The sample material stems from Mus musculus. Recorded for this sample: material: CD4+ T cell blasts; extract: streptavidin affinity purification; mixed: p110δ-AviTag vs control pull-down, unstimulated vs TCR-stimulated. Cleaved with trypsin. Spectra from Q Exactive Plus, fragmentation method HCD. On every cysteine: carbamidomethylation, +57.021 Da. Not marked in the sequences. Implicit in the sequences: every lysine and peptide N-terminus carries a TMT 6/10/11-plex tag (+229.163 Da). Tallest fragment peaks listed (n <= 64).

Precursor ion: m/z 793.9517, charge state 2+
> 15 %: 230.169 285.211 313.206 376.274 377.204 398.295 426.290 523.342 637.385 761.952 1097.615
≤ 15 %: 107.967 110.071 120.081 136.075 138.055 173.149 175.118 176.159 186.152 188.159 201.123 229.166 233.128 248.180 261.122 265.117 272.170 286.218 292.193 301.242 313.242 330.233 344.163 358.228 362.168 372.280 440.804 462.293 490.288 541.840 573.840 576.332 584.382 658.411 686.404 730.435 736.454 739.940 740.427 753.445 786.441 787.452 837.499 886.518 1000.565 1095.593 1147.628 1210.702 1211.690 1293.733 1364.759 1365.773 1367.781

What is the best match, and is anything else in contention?
M[Oxidation]LPYTVNFK (0.99)

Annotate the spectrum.
120.081 -> immonium F, 136.075 -> immonium Y, 230.169 -> tag ion, 362.168 -> internal PYT, 376.274 -> y1, 377.204 -> b1, 426.290 -> b2-CH4SO, 462.293 -> a2, 490.288 -> b2, 523.342 -> y2, 637.385 -> y3, 686.404 -> b4-CH4SO, 736.454 -> y4, 761.952 -> prec-CH4SO^2, 787.452 -> b5-CH4SO, 837.499 -> y5, 886.518 -> b6-CH4SO, 1000.565 -> y6, 1097.615 -> y7, 1147.628 -> b8-CH4SO, 1210.702 -> y8

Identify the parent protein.
WD repeat-containing protein 11 (Wdr11, Q8K1X1), residues 1 to 9.